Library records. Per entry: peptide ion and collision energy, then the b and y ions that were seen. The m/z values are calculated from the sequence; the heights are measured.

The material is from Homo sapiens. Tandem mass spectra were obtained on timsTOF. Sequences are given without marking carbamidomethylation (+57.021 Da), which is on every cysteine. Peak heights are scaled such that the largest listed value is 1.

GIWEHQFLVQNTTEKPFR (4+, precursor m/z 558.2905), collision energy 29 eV
389.216: 0.124 [y6²⁺]; 419.240: 0.349 [y3]; 439.740: 0.670 [y7²⁺]; 486.235: 0.243 [b4]; 496.762: 0.587 [y8²⁺];
547.335: 0.408 [y4]; 560.791: 0.284 [y9²⁺]; 610.325: 1.000 [y10²⁺]; 666.867: 0.537 [y11²⁺]; 676.378: 0.275 [y5];
740.401: 0.519 [y12²⁺]; 751.352: 0.312 [b6]; 777.425: 0.601 [y6]; 804.431: 0.298 [y13²⁺]; 872.960: 0.344 [y14²⁺];
878.473: 0.284 [y7]; 898.421: 0.257 [b7]; 937.481: 0.353 [y15²⁺]; 992.516: 0.326 [y8]; 1011.505: 0.234 [b8];
1352.675: 0.307 [b11]

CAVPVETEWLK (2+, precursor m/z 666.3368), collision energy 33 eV
232.075: 0.882 [b2]; 331.143: 0.804 [b3]; 575.319: 0.608 [y4]; 676.366: 0.902 [y5]; 1001.530: 1.000 [y8];
1100.599: 0.608 [y9]; 1171.636: 0.657 [y10]

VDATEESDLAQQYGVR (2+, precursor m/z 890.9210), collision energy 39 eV
286.140: 0.313 [b3]; 331.209: 0.313 [y3]; 387.187: 1.000 [b4]; 494.272: 0.313 [y4]; 516.230: 0.510 [b5];
622.331: 0.379 [y5]; 645.273: 0.369 [b6]; 732.305: 0.106 [b7]; 750.389: 0.227 [y6]; 821.426: 0.601 [y7];
847.332: 0.389 [b8]; 934.510: 0.333 [y8]; 960.416: 0.222 [b9]; 1031.453: 0.429 [b10]; 1049.537: 0.268 [y9];
1136.569: 0.359 [y10]; 1265.612: 0.308 [y11]

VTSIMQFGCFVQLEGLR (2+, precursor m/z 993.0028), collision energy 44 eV
345.224: 0.276 [y3]; 401.239: 0.187 [b4]; 474.267: 0.492 [y4]; 532.280: 0.313 [b5]; 587.351: 0.918 [y5];
660.339: 0.672 [b6]; 715.410: 1.000 [y6]; 807.407: 0.492 [b7]; 814.478: 0.545 [y7]; 864.428: 0.403 [b8];
961.547: 0.291 [y8]; 1024.459: 0.358 [b9]; 1121.577: 0.373 [y9]; 1171.527: 0.657 [b10]; 1178.599: 0.328 [y10];
1270.596: 0.366 [b11]; 1325.667: 0.261 [y11]; 1398.654: 0.575 [b12]; 1453.726: 0.403 [y12]; 1584.766: 0.261 [y13]

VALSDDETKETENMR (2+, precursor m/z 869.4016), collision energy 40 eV
420.202: 0.433 [y3]; 486.256: 0.522 [b5]; 549.245: 0.418 [y4]; 650.293: 0.866 [y5]; 779.335: 0.291 [y6];
831.373: 0.612 [b8]; 907.430: 0.187 [y7]; 1008.478: 1.000 [y8]; 1088.511: 0.246 [b10]; 1367.574: 0.366 [y11]

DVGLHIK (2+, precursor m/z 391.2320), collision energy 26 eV
385.208: 0.168 [b4]; 397.256: 0.205 [y3]; 510.340: 0.289 [y4]; 567.361: 1.000 [y5]; 635.351: 0.238 [b6];
666.430: 0.282 [y6]